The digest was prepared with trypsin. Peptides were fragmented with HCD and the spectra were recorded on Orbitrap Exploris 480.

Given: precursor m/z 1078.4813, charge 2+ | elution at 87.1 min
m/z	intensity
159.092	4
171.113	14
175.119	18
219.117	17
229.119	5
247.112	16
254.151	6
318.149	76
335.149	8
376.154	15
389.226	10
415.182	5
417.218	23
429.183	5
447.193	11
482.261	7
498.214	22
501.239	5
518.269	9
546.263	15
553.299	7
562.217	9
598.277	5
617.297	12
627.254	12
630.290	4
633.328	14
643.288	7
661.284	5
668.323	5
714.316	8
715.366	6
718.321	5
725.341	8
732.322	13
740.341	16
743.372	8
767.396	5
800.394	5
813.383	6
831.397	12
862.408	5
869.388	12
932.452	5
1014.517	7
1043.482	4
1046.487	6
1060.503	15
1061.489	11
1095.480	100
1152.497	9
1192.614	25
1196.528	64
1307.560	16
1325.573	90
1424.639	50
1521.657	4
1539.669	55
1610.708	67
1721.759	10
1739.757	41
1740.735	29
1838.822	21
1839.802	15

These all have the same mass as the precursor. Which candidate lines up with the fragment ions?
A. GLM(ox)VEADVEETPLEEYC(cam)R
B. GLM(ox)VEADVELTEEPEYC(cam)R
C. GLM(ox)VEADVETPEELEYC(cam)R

Chosen: C (GLM(ox)VEADVETPEELEYC(cam)R). Ion types: b and y; matched: 19 for A, 18 for B and 22 for C.

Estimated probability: 99%
Ion assignments: 171.11 b2, 175.12 y1, 219.12 int M(ox)V-CO, 229.12 int VE, 247.11 int M(ox)V, 254.15 b3-CH4SO, 318.15 b3, 335.15 y2, 376.15 int M(ox)VE, 415.18 int VEAD, 417.22 b4, 447.19 int M(ox)VEA, 482.26 b5-CH4SO, 498.21 y3, 518.27 a5, 546.26 b5, 553.30 b6-CH4SO, 598.28 int PEELE, 617.30 b6, 627.25 y4, 668.32 b7-CH4SO, 714.32 b7-H2O, 732.32 b7, 740.34 y5, 767.40 b8-CH4SO, 813.38 b8-H2O, 831.40 b8, 869.39 y6, 1043.48 b10-H2O, 1046.49 parent-CH4SO++, 1061.49 b10, 1095.48 y8, 1196.53 y9, 1307.56 y10-H2O, 1325.57 y10, 1424.64 y11, 1521.66 y12-H2O, 1539.67 y12, 1610.71 y13, 1739.76 y14, 1838.82 y15